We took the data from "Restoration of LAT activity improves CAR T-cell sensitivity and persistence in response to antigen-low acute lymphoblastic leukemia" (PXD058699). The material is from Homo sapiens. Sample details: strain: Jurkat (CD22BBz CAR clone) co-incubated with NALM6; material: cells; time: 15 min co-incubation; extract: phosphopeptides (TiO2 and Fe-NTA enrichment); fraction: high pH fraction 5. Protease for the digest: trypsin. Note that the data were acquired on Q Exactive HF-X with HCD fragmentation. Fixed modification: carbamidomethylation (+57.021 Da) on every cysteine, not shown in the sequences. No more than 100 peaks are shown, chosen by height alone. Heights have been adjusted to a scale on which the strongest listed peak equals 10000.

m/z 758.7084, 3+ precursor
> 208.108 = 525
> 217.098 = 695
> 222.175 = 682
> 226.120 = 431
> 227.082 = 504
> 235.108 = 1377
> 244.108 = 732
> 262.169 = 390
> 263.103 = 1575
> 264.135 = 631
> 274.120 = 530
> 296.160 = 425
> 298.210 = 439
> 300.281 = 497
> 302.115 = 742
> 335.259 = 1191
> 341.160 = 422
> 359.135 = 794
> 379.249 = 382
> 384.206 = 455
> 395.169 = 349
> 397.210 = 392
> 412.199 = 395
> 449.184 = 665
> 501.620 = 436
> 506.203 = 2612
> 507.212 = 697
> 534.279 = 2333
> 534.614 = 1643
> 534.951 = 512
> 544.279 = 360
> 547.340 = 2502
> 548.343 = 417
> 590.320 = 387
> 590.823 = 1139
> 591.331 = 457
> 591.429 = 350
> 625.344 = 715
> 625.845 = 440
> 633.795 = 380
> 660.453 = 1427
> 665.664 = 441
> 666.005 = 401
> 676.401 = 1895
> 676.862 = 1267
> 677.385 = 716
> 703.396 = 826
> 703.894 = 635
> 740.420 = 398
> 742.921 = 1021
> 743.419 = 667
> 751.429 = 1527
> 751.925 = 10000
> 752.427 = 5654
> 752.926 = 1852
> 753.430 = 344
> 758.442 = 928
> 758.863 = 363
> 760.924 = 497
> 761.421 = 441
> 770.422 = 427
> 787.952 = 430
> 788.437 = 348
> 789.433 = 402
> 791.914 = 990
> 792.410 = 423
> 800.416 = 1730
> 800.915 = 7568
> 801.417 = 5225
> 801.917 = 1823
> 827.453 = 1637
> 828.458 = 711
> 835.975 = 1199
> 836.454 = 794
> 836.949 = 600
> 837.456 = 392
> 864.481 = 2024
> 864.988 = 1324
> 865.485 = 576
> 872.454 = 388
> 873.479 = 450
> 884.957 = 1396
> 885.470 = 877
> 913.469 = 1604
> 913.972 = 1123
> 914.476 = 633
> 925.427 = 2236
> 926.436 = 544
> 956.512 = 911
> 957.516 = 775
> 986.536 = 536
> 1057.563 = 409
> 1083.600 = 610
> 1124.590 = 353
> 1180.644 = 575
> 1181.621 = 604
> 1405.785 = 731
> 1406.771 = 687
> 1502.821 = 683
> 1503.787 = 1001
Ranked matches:
1. FDWGPAPPTTFK(+4)PNS(ph)PDLAK(+4) (0.99)
Mods: a SILAC label on K12, phosphorylation on S15 and a SILAC label on K20 | Formula: C103H141[2H]8N24O32P | Precursor error: +1.1 ppm | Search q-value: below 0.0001 | Source protein: Protocadherin-9 (PCDH9, Q9HC56) | Measured neutral mass: 2273.103 Da | Residues the ladder does not order: F1-D2, P5-A6, P8-F11, P13-S15, P16-D17, A19-K20
Assigned peaks: y2 at 222.175, int(GPA) at 226.120, a2 at 235.108, int(WG) at 244.108, b2 at 263.103, int(DW-CO) at 274.120, int(PPT) at 296.160, int(DW) at 302.115, y3 at 335.259, int(WGP) at 341.160, int(DWG) at 359.135, int(PPTT) at 397.210, int(WGPA) at 412.199, b3 at 449.184, b4 at 506.203, int(PPTTF) at 544.279, y5 at 547.340, y5 isotope at 548.343, int(PPTTFK(+4)) at 676.401, y13-H3PO4++ at 703.396, y13-H3PO4++ isotope at 703.894, y14-H3PO4++ at 751.925, y14-H3PO4++ isotope at 752.427, y14-H3PO4++ 2nd isotope at 752.926, y14-H3PO4++ 3rd isotope at 753.430, y14-H2O++ at 791.914, y14-H2O++ isotope at 792.410, y14++ at 800.915, y14++ isotope at 801.417, y14++ 2nd isotope at 801.917, y8-H3PO4 at 827.453, y8-H3PO4 isotope at 828.458, y16-H3PO4++ at 835.975, y17-H3PO4++ at 864.481, y17-H3PO4++ isotope at 864.988, y17-H3PO4++ 2nd isotope at 865.485, y16++ at 884.957, y17++ at 913.469, y17++ isotope at 913.972, y17++ 2nd isotope at 914.476, y8 at 925.427, y8 isotope at 926.436, y9 at 1057.563, y13-H3PO4 at 1405.785, y14-H3PO4 at 1502.821, y13 at 1503.787